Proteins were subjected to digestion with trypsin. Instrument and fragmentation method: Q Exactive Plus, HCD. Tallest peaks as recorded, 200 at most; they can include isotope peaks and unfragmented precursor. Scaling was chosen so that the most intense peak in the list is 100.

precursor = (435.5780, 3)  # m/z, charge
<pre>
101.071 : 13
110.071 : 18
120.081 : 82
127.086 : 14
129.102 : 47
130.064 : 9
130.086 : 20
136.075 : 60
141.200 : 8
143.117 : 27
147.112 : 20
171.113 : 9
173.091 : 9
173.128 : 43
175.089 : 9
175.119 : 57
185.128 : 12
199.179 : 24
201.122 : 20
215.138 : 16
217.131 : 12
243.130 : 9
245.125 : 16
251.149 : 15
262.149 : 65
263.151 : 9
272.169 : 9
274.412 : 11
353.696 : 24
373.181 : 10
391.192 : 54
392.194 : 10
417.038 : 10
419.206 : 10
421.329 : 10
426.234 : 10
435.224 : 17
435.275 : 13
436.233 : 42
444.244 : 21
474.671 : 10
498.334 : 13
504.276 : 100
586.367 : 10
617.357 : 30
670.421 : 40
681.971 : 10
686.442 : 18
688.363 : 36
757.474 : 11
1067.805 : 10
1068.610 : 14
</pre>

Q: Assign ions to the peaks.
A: 175.119 is y1+ +R, 262.149 is y2+ +S, 391.192 is y3+ +E, 504.276 is y4+ +L, 617.357 is y5+ +L, 173.091 is b3++ +TDK, 444.244 is b4+ +V, 688.363 is b6+ +PF, 245.125 is y2-NH3+, 373.181 is y3-H2O+, 426.234 is b4-H2O+, 120.081 is imm(F), 263.151 is y2+ isotope, 392.194 is y3+ isotope

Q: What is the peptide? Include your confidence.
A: TDKVPFLLESR, confident, 99%

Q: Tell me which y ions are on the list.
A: y1, y2, y3, y4 and y5.

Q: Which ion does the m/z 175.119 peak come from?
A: m/z 175.119 is labelled y1+, which refers to the last residue (R), charge 1+.